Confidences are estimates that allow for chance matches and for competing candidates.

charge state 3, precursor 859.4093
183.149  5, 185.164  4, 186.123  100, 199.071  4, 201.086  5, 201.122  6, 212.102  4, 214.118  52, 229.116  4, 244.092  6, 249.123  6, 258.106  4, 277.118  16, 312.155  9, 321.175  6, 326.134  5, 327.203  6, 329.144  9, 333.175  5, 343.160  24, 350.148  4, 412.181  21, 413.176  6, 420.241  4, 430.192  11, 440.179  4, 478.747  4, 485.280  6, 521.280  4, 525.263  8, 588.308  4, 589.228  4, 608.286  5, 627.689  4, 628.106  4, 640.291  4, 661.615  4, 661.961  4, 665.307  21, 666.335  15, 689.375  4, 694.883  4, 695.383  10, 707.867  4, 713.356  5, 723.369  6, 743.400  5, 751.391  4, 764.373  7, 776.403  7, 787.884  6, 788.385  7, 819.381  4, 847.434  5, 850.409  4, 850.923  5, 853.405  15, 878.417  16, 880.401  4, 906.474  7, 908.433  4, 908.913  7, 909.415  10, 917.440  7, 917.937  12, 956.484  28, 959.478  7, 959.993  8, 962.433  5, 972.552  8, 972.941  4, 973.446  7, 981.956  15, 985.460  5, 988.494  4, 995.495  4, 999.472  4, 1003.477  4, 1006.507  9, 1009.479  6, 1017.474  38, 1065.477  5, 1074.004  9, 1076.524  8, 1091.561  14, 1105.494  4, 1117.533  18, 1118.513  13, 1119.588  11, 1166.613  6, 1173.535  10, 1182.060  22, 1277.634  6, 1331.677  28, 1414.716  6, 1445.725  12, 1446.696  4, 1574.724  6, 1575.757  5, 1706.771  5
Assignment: NVESIAEQMENPDLKNVGSSTGEK
Confidence: high
Modifications: none
Molecular formula: C105H174N30O43S
Calculated mass: 2575.2072 Da
Precursor mass error: -0.4 ppm
Intensity explained: 63%
Cleavages seen: 17 of 23
Protein's organism: Homo sapiens
Precursor neutral mass: 2575.206 Da
Fragment assignments: 186.123 is a2; 201.086 is int AE; 201.122 is int SI; 212.102 is int NP; 214.118 is b2; 229.116 is int VE; 244.092 is int EN; 258.106 is int EQ; 326.134 is b3-NH3; 329.144 is int AEQ; 333.175 is y3; 343.160 is b3; 412.181 is b4-H2O; 430.192 is b4; 525.263 is b5-H2O; 608.286 is y6; 665.307 is y7; 666.335 is y13++; 723.369 is y14++; 764.373 is y8; 787.884 is y15++; 788.385 is y15++ 13C; 853.405 is y16++; 878.417 is y9; 908.433 is y17-H2O++; 908.913 is y17-NH3++; 909.415 is y17-NH3++ 13C; 917.440 is y17++; 917.937 is y17++ 13C; 972.941 is y18-H2O++; 973.446 is y18-NH3++; 981.956 is y18++; 988.494 is y10-H2O; 1006.507 is y10; 1017.474 is y19++; 1074.004 is y20++; 1117.533 is y21++; 1119.588 is y11; 1173.535 is y22-NH3++; 1182.060 is y22++; 1331.677 is y13; 1445.725 is y14

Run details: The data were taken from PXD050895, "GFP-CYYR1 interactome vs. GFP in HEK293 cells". Taxonomy: Homo sapiens. Conditions of this sample: strain: HEK293; material: cell lysate; extract: GFP-Trap affinity pull-down. Digestion enzyme: trypsin. MS/MS on Q Exactive HF-X, fragmentation by HCD.